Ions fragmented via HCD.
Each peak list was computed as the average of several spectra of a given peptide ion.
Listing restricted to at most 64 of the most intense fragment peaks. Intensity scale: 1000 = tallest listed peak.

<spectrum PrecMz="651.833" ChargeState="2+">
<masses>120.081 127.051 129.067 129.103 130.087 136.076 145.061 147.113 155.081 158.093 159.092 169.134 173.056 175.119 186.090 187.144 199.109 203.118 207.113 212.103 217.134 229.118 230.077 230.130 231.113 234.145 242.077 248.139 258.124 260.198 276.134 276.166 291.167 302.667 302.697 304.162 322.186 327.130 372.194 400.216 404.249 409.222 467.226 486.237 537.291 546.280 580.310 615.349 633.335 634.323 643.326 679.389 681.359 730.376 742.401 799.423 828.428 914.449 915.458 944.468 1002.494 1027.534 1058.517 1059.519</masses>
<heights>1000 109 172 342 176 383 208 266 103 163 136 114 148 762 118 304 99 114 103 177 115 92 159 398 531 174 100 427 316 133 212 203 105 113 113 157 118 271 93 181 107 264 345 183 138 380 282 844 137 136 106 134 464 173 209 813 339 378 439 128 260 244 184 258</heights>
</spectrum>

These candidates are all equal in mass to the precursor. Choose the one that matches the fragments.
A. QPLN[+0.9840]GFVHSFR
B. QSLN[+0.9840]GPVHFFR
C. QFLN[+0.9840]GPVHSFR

Chosen: C (QFLN[+0.9840]GPVHSFR). Count of matched b and y ions: 4 for A, 2 for B and 10 for C.

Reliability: almost certain
Fragment assignments: 120.081 -> Imm-F; 158.093 -> y1-17; 175.119 -> y1; 248.139 -> a2; 258.124 -> b2-18; 276.134 -> b2; 322.186 -> y2; 372.194 -> b3-17; 400.216 -> y7^2; 409.222 -> y3; 486.237 -> b4-18; 546.280 -> y4; 643.326 -> prec-17^2; 742.401 -> y6; 799.423 -> y7; 914.449 -> y8; 915.458 -> y8 iso1; 1027.534 -> y9